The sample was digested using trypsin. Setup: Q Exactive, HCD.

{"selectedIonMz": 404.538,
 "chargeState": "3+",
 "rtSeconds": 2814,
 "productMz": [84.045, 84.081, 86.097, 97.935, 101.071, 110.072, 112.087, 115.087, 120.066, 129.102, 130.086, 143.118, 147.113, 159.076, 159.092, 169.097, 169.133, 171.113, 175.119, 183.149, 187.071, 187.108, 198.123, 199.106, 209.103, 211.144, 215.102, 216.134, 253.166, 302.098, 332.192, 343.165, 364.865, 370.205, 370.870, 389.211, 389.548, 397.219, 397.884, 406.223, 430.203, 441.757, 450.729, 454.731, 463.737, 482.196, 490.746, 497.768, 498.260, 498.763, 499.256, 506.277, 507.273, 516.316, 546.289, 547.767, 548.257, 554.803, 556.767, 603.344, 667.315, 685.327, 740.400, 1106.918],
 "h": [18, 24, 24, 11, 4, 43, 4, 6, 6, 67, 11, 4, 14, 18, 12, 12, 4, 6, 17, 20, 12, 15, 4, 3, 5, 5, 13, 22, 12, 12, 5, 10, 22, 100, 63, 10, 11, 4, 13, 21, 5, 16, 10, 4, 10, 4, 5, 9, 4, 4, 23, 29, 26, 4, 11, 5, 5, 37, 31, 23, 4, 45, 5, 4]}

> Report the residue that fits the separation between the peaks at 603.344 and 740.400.
Taking the difference yields 137.056, in agreement with histidine (H), residue mass 137.059.

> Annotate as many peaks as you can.
y1 147.113, y3 332.192, y5 516.316, y6 603.344, y7 740.400, y8 2+ 406.223, y9 2+ 463.737, y10 2+ 499.256, y11 2+ 556.767, b2 215.102, y1-H2O 129.102, y1-NH3 130.086, y8-H2O 2+ 397.219, y9-H2O 2+ 454.731, y10-NH3 2+ 490.746, y11-H2O 2+ 547.767, y11-NH3 2+ 548.257, a2 187.108, internal-DAD 302.098, internal-ALGQ 370.205, Q-NH3 immonium 84.045, K-NH3 immonium 84.081, L/I immonium 86.097, Q immonium 101.071, H immonium 110.072

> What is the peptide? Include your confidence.
VDADAHSALGQK, firm

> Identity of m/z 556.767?
Assignment for m/z 556.767: y11 2+, i.e. the last 11 residues (DADAHSALGQK), charge 2+.

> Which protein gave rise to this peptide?
protein disulfide-isomerase (NEMVEDRAFT_v1g239368, A7RMG9), residues 198 to 209.